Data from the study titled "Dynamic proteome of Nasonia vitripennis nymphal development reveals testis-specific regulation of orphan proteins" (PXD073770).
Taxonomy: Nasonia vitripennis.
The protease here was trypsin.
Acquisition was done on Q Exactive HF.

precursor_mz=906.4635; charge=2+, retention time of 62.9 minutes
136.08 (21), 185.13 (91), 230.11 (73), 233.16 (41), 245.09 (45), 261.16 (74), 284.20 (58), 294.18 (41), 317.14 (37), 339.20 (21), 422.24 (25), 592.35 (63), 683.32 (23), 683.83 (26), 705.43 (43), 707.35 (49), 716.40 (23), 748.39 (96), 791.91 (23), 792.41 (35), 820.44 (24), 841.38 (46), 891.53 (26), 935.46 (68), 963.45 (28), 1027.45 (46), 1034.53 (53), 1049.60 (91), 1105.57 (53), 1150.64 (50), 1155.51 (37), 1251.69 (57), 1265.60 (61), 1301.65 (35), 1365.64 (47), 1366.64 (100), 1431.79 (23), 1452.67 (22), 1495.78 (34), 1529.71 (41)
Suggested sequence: TQSPM(ox)TTGTSVIGLQFK
Posterior probability: 0.99
Could also be: nothing close
Mods: oxidation on M5
Calculated mass: 1810.9135 Da
Precursor mass error: -0.6 ppm
Explained intensity: 37%
Cleavages seen: 10 of 16
From protein: Proteasome subunit beta (100116961, A0A7M7G353)
Protein's organism: Nasonia vitripennis
Order not shown by the fragments: T1-Q2, P4-M5, G8-T9, S10-V11, G13-L14, F16-K17
Marked peaks:
| m/z | ion |
|---|---|
| 294.18 | y2 |
| 422.24 | y3 |
| 592.35 | y5 |
| 705.43 | y6 |
| 891.53 | y8 |
| 1049.60 | y10 |
| 1150.64 | y11 |
| 1251.69 | y12 |
| 1495.78 | y14 |
| 748.39 | y14++ |
| 791.91 | y15++ |
| 230.11 | b2 |
| 317.14 | b3 |
| 792.41 | y15++ iso1 |
Probably mixed in: IAVYTC(cam)AVDITQTETK, 2+, precursor 906.96. Ions: b2 185.13, b3 284.20, y6 707.35, y7 820.44, y8 935.46, y9 1034.53, y10 1105.57, y11 1265.60, y12 1366.64, y13 1529.71